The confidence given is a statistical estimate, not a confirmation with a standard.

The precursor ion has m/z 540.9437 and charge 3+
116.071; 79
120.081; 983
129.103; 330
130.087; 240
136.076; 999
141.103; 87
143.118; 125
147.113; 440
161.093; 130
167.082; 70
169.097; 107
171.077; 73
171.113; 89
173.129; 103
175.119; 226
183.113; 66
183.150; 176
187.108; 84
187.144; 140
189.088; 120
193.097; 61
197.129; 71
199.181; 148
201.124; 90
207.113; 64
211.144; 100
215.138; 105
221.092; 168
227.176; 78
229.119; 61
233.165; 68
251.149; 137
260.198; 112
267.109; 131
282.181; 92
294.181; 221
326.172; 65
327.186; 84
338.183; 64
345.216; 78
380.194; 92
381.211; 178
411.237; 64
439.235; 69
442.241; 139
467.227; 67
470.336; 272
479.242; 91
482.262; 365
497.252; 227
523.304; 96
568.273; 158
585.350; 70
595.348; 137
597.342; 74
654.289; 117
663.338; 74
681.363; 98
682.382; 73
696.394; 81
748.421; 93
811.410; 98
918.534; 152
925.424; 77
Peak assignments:
y1 +K 147.113
y2 +F 294.181
y3 +S 381.211
y4 +T 482.262
y5 +L 595.348
y6 +T 696.394
y7 +D 811.410
b2 +TS 189.088
b4 +IH 439.235
b5 +E 568.273
b6 +L 681.363
b8 +ED 925.424
y1-H2O 129.103
y1-NH3 130.087
b2-H2O 171.077
b6-H2O 663.338
a2 161.093
a4 411.237
int(SIH) 338.183
int(IHE) 380.194
int(SIHE) 467.227
imm. F 120.081
Putative peptide: TSIHELEDTLTSFK
Estimated confidence: 99%
Organism: Caenorhabditis elegans; Neutral mass: 1619.809 Da; Residues whose order the peaks leave open: T1-S2, I3-H4

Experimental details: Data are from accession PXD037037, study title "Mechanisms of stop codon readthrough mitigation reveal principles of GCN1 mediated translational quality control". Species in the dataset: Caenorhabditis elegans and Homo sapiens. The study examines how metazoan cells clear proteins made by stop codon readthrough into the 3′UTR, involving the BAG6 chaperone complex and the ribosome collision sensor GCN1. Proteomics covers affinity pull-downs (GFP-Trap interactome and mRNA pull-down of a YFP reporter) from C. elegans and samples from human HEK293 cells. The proteins underwent trypsin digestion. Instrument: Q Exactive HF, HCD.